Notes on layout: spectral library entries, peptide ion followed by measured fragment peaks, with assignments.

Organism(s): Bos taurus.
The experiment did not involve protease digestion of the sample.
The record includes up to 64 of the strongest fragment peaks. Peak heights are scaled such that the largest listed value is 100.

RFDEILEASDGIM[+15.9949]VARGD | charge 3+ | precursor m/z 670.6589
Mz 101.071 Int 8.63
Mz 102.055 Int 20.30 = imm E
Mz 110.071 Int 33.37
Mz 116.070 Int 16.83
Mz 120.080 Int 57.32 = imm F
Mz 129.102 Int 66.02
Mz 136.075 Int 29.25
Mz 140.117 Int 7.57
Mz 143.117 Int 9.74
Mz 169.133 Int 6.32
Mz 173.091 Int 8.41
Mz 201.122 Int 11.57
Mz 215.138 Int 7.91 = internal EI-CO
Mz 243.133 Int 13.40 = internal EI
Mz 311.144 Int 9.52
Mz 318.147 Int 5.92 = internal GIM[+15.9949]
Mz 347.165 Int 16.71 = y3
Mz 418.202 Int 38.96 = y4
Mz 517.272 Int 37.87 = y5
Mz 529.736 Int 5.93
Mz 541.929 Int 8.55
Mz 548.244 Int 26.44 = b4
Mz 579.958 Int 6.66
Mz 600.309 Int 27.08 = y6-CH4SO
Mz 601.511 Int 9.74
Mz 637.067 Int 8.17
Mz 658.838 Int 7.94
Mz 661.328 Int 83.06 = b5
Mz 662.081 Int 6.28
Mz 664.307 Int 100.00 = y6
Mz 770.412 Int 21.77 = y8-CH4SO
Mz 773.391 Int 6.05
Mz 774.413 Int 74.32 = b6
Mz 778.389 Int 5.85
Mz 800.716 Int 6.12
Mz 834.415 Int 30.54 = y8
Mz 837.102 Int 6.32
Mz 847.354 Int 6.12
Mz 862.241 Int 7.97
Mz 885.441 Int 13.78 = b7-H2O
Mz 891.414 Int 14.79
Mz 903.454 Int 99.17 = b7
Mz 908.053 Int 6.12
Mz 917.686 Int 6.08
Mz 945.483 Int 6.06
Mz 949.441 Int 10.96 = y9
Mz 949.853 Int 7.31
Mz 950.428 Int 13.01
Mz 951.465 Int 11.46
Mz 954.482 Int 5.92
Mz 972.467 Int 6.90 = y10-CH4SO
Mz 974.486 Int 33.64 = b8
Mz 976.503 Int 8.20
Mz 1036.460 Int 26.90 = y10
Mz 1038.476 Int 7.46
Mz 1043.515 Int 12.67 = b9-H2O
Mz 1061.530 Int 6.88 = b9
Mz 1062.521 Int 9.34
Mz 1107.509 Int 14.94 = y11
Mz 1176.546 Int 10.84 = b10
Mz 1233.568 Int 52.05 = b11
Mz 1346.656 Int 11.05 = b12
Mz 1782.820 Int 12.45
Mz 2544.245 Int 35.77
Match confidence: 99%

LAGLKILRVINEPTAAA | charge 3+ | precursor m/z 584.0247
Mz 115.086 Int 1.26
Mz 129.102 Int 1.39
Mz 143.081 Int 2.33 = y2-H2O
Mz 161.092 Int 12.90 = y2
Mz 181.097 Int 1.95
Mz 232.129 Int 1.12 = y3
Mz 242.149 Int 2.48 = b3
Mz 327.238 Int 2.19
Mz 661.421 Int 2.33
Mz 678.933 Int 1.03
Mz 682.912 Int 1.34
Mz 697.400 Int 5.19
Mz 751.466 Int 3.34
Mz 766.382 Int 2.82
Mz 772.489 Int 1.17
Mz 775.389 Int 2.41
Mz 777.971 Int 1.33
Mz 795.990 Int 8.50
Mz 842.418 Int 1.49
Mz 1077.747 Int 1.65 = b10
Mz 1191.795 Int 4.63 = b11
Mz 1236.744 Int 1.24
Mz 1292.838 Int 2.63 = a12
Mz 1306.776 Int 1.71
Mz 1320.833 Int 62.94 = b12
Mz 1387.835 Int 2.42
Mz 1405.849 Int 3.36
Mz 1417.884 Int 8.62 = b13
Mz 1458.870 Int 1.82
Mz 1472.927 Int 7.72
Mz 1474.907 Int 10.58
Mz 1476.894 Int 6.07
Mz 1482.897 Int 2.18
Mz 1490.934 Int 3.25 = a14
Mz 1500.922 Int 100.00 = b14-H2O
Mz 1518.932 Int 75.34 = b14
Mz 1543.960 Int 5.72
Mz 1544.942 Int 6.72
Mz 1561.973 Int 17.42 = a15
Mz 1571.958 Int 34.59 = b15-H2O
Mz 1589.969 Int 94.14 = b15
Mz 1633.006 Int 3.10 = a16
Mz 1661.008 Int 21.81 = b16
Match confidence: 99%

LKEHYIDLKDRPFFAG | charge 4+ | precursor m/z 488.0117
Mz 110.071 Int 2.80 = imm H
Mz 120.080 Int 28.52 = imm F
Mz 129.102 Int 37.70
Mz 136.075 Int 7.82 = imm Y
Mz 147.076 Int 8.76 = y2
Mz 242.185 Int 3.34 = b2
Mz 249.159 Int 1.88
Mz 267.108 Int 4.83
Mz 272.171 Int 2.20
Mz 371.228 Int 2.20 = b3
Mz 430.170 Int 2.95 = internal EHY
Mz 508.285 Int 5.39 = b4
Mz 574.276 Int 4.37
Mz 598.279 Int 2.51
Mz 635.324 Int 2.75
Mz 643.346 Int 4.43
Mz 658.280 Int 3.35
Mz 663.321 Int 1.99
Mz 671.348 Int 8.11 = b5
Mz 694.359 Int 2.94 = y6
Mz 721.376 Int 1.85 = y12(2+)
Mz 729.437 Int 7.68
Mz 756.431 Int 5.20
Mz 757.436 Int 5.93
Mz 763.418 Int 3.07
Mz 784.435 Int 5.76 = b6
Mz 786.375 Int 10.04
Mz 791.415 Int 3.83
Mz 809.389 Int 4.17 = y7
Mz 862.449 Int 2.98
Mz 872.455 Int 3.02
Mz 876.505 Int 33.74
Mz 899.460 Int 41.41 = b7
Mz 904.505 Int 8.68
Mz 947.544 Int 7.37
Mz 968.513 Int 5.96
Mz 1012.545 Int 2.34 = b8
Mz 1019.523 Int 4.00
Mz 1050.568 Int 4.97 = y9
Mz 1067.591 Int 6.90
Mz 1132.608 Int 2.17
Mz 1138.626 Int 8.39
Mz 1239.674 Int 8.04
Mz 1250.546 Int 3.05
Mz 1257.671 Int 2.85
Mz 1267.678 Int 5.23
Mz 1404.742 Int 6.02
Mz 1411.758 Int 3.42 = b11
Mz 1414.716 Int 7.86
Mz 1432.733 Int 3.97
Mz 1515.758 Int 4.18
Mz 1515.780 Int 4.65
Mz 1533.781 Int 8.00
Mz 1542.804 Int 6.26
Mz 1561.777 Int 5.66 = y13-NH3
Mz 1627.889 Int 44.56 = a13
Mz 1655.885 Int 63.96 = b13
Mz 1661.879 Int 24.77
Mz 1689.866 Int 8.19
Mz 1698.921 Int 7.45
Mz 1774.967 Int 100.00 = a14
Mz 1802.955 Int 30.76 = b14
Mz 1845.992 Int 6.99
Mz 1950.031 Int 11.55
Match confidence: 98%

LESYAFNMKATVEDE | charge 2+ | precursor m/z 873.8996
Mz 110.071 Int 3.40
Mz 129.102 Int 7.32
Mz 136.075 Int 4.18 = imm Y
Mz 138.055 Int 8.62
Mz 148.060 Int 7.78 = y1
Mz 168.065 Int 4.17
Mz 178.154 Int 8.48
Mz 183.149 Int 3.23
Mz 204.086 Int 8.45
Mz 215.138 Int 18.18 = a2
Mz 223.107 Int 6.20
Mz 227.065 Int 4.85
Mz 229.117 Int 4.60
Mz 243.133 Int 29.59 = b2
Mz 245.076 Int 15.09 = y2-H2O
Mz 263.087 Int 17.30 = y2
Mz 312.155 Int 5.64 = b3-H2O
Mz 322.138 Int 4.01 = internal SYA
Mz 330.164 Int 10.27 = b3
Mz 342.202 Int 3.42
Mz 376.170 Int 4.31
Mz 447.220 Int 4.83
Mz 456.207 Int 6.02
Mz 465.234 Int 4.55
Mz 546.260 Int 4.21 = b5-H2O
Mz 678.698 Int 3.20
Mz 710.651 Int 3.22
Mz 791.376 Int 12.99 = y7
Mz 817.731 Int 3.34
Mz 830.522 Int 11.57
Mz 835.449 Int 3.82
Mz 865.389 Int 3.63 = prec-NH3(2+)
Mz 903.986 Int 4.50
Mz 922.417 Int 6.68 = y8
Mz 942.283 Int 4.49
Mz 992.492 Int 3.33
Mz 993.098 Int 3.79
Mz 1021.520 Int 4.26
Mz 1021.655 Int 4.15
Mz 1036.462 Int 20.45 = y9
Mz 1105.492 Int 6.39
Mz 1108.521 Int 3.59
Mz 1113.528 Int 4.91
Mz 1122.217 Int 4.84
Mz 1122.600 Int 5.70
Mz 1149.002 Int 4.45
Mz 1180.149 Int 5.57
Mz 1183.521 Int 25.59 = y10
Mz 1212.119 Int 4.06
Mz 1242.612 Int 4.03
Mz 1254.569 Int 11.04 = y11
Mz 1256.583 Int 15.21 = b11
Mz 1338.650 Int 5.15 = b12-NH3
Mz 1355.655 Int 9.15 = b12
Mz 1357.647 Int 4.49
Mz 1418.635 Int 6.49
Mz 1485.703 Int 5.08
Mz 1504.657 Int 8.14 = y13
Mz 1505.671 Int 15.94
Mz 1934.997 Int 100.00
Mz 2032.052 Int 13.93
Mz 2145.130 Int 73.83
Mz 2217.206 Int 10.11
Mz 2245.208 Int 45.58
Match confidence: 99%

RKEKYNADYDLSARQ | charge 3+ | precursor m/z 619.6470
Mz 120.080 Int 1.62
Mz 129.102 Int 9.88
Mz 136.075 Int 2.00 = imm Y
Mz 461.243 Int 3.61 = y4
Mz 495.243 Int 1.59
Mz 513.529 Int 2.19
Mz 556.321 Int 1.74 = y5-H2O
Mz 574.331 Int 3.96 = y5
Mz 584.786 Int 1.99 = b9(2+)
Mz 604.984 Int 2.53
Mz 606.716 Int 7.49
Mz 606.808 Int 3.02
Mz 606.898 Int 4.48
Mz 606.988 Int 3.36
Mz 615.354 Int 2.80
Mz 667.183 Int 2.74
Mz 667.287 Int 4.63
Mz 667.392 Int 4.06
Mz 667.490 Int 4.83
Mz 667.589 Int 2.35
Mz 673.364 Int 1.71
Mz 683.618 Int 1.78
Mz 685.118 Int 1.79
Mz 689.348 Int 4.58 = y6
Mz 698.937 Int 1.69
Mz 734.346 Int 1.71
Mz 741.204 Int 2.23
Mz 741.319 Int 3.25
Mz 741.429 Int 1.79
Mz 753.997 Int 1.64
Mz 754.316 Int 1.73
Mz 761.017 Int 1.64
Mz 834.119 Int 2.57
Mz 848.120 Int 1.66
Mz 848.219 Int 1.78
Mz 852.407 Int 6.83 = y7
Mz 862.478 Int 3.83 = a7
Mz 890.475 Int 3.03 = b7
Mz 967.444 Int 5.14 = y8
Mz 975.119 Int 1.68
Mz 985.404 Int 2.02
Mz 1001.544 Int 2.62
Mz 1005.506 Int 13.13 = b8
Mz 1021.223 Int 1.76
Mz 1038.478 Int 2.28 = y9
Mz 1111.482 Int 2.08
Mz 1111.640 Int 1.66
Mz 1130.626 Int 1.75
Mz 1146.626 Int 1.70
Mz 1149.137 Int 2.97
Mz 1150.476 Int 1.67
Mz 1206.631 Int 2.36
Mz 1225.454 Int 2.47
Mz 1283.591 Int 5.65 = b10
Mz 1401.979 Int 1.73
Mz 1424.937 Int 2.76
Mz 1493.344 Int 2.03
Mz 1666.444 Int 7.07
Mz 1666.700 Int 6.13
Mz 1687.906 Int 1.68
Mz 1688.172 Int 2.01
Mz 1710.844 Int 5.34 = b14
Mz 1839.899 Int 10.58
Mz 1856.913 Int 100.00 = prec
Match confidence: 99%